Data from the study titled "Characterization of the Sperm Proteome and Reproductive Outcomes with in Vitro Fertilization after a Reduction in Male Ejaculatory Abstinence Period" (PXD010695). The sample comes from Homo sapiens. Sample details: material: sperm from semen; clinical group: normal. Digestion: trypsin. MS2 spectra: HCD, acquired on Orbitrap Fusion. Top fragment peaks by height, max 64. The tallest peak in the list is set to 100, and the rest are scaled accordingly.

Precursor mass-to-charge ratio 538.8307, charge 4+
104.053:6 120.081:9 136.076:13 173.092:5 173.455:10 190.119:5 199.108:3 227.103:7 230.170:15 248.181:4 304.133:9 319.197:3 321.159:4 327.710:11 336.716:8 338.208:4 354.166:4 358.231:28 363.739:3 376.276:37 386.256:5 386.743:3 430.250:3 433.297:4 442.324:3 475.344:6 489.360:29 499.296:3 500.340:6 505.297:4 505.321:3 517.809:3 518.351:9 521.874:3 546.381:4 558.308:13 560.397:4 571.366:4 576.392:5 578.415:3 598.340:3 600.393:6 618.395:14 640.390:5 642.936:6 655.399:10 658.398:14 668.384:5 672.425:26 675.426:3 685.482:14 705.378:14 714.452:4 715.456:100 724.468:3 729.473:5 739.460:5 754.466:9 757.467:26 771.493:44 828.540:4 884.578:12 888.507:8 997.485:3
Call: [TMT6plex]-EAQFYEIK[TMT6plex]PLVK[TMT6plex]
Reliability: 99%
Mods: a TMT 6/10/11-plex tag on the N-terminus, a TMT 6/10/11-plex tag on K8 and a TMT 6/10/11-plex tag on K12
Chemical formula: C94[13C]12H169N18[15N]3O25
Theoretical neutral mass: 2151.2912 Da
Precursor error: +1.2 ppm
Bonds covered: 9 of 11
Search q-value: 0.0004
Source protein: BTB/POZ domain-containing protein KCTD14 (KCTD14, Q9BQ13)
Precursor neutral mass: 2151.294 Da
Assigned peaks:
mz,ion
715.456,y8-18(2+)
376.276,y1
230.170,cleaved tag
685.482,y4
705.378,b4
558.308,b3
136.076,Y immonium
120.081,F immonium
475.344,y2
642.936,y7(2+)
600.393,int. EIK[TMT6plex]
997.485,b6
578.415,y6(2+)
521.874,y5(2+)
430.250,b2
724.468,y8(2+)